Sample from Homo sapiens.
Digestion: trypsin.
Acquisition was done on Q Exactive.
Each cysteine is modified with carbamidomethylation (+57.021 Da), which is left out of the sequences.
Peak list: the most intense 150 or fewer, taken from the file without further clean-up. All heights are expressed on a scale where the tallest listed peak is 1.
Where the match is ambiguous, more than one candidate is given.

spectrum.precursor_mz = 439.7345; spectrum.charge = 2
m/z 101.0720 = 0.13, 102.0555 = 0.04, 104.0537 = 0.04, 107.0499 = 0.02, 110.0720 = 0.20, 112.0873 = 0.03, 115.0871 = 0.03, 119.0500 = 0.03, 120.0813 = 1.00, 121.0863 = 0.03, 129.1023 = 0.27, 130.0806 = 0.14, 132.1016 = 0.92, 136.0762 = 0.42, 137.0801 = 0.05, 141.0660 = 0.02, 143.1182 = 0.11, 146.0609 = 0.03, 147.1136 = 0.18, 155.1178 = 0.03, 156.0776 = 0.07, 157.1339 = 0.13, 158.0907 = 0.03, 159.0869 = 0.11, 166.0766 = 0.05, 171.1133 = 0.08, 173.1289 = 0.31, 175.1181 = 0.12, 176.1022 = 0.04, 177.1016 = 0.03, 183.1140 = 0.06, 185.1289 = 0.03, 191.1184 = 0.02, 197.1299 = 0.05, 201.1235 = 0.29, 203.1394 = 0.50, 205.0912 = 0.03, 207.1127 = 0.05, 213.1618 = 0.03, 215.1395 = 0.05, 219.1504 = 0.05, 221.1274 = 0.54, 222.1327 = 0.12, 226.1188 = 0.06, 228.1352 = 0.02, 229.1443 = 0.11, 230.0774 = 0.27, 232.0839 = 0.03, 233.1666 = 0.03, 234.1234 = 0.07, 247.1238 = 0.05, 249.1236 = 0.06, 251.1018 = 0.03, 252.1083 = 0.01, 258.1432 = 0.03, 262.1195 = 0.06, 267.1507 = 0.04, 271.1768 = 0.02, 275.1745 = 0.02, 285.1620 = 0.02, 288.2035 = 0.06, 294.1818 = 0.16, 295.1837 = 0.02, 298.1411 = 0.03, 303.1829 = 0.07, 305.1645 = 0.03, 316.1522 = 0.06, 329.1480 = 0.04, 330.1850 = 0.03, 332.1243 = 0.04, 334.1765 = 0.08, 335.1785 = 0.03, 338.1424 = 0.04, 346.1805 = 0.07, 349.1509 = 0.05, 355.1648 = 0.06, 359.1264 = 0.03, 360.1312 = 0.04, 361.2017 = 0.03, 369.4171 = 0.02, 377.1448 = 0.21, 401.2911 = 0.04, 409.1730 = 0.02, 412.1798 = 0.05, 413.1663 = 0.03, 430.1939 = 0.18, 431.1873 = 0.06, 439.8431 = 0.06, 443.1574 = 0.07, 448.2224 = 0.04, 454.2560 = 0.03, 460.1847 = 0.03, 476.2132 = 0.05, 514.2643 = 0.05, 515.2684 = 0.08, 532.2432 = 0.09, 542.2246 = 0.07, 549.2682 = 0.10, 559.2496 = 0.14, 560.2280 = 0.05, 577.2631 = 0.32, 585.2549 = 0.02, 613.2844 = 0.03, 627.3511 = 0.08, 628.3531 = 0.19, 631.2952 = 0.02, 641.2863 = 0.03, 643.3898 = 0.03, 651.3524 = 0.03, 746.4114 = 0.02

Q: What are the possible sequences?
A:
- TVDNFVAL - 99%

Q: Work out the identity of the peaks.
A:
m/z 132.1016: y1
m/z 203.1394: y2
m/z 201.1235: b2
m/z 316.1522: b3
m/z 430.1939: b4
m/z 577.2631: b5
m/z 185.1289: y2-H2O
m/z 183.1140: b2-H2O
m/z 298.1411: b3-H2O
m/z 412.1798: b4-H2O
m/z 413.1663: b4-NH3
m/z 559.2496: b5-H2O
m/z 173.1289: a2
m/z 549.2682: a5
m/z 329.1480: internal VDN
m/z 377.1448: internal DNF
m/z 476.2132: internal VDNF
m/z 120.0813: imm(F)
m/z 121.0863: imm(F) isotope

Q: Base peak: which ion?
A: Ion imm(F) is the peak at m/z 120.0813: the immonium ion of phenylalanine.

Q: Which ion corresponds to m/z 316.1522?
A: The signal at m/z 316.1522 corresponds to b3, namely the first 3 residues (TVD), charge 1+.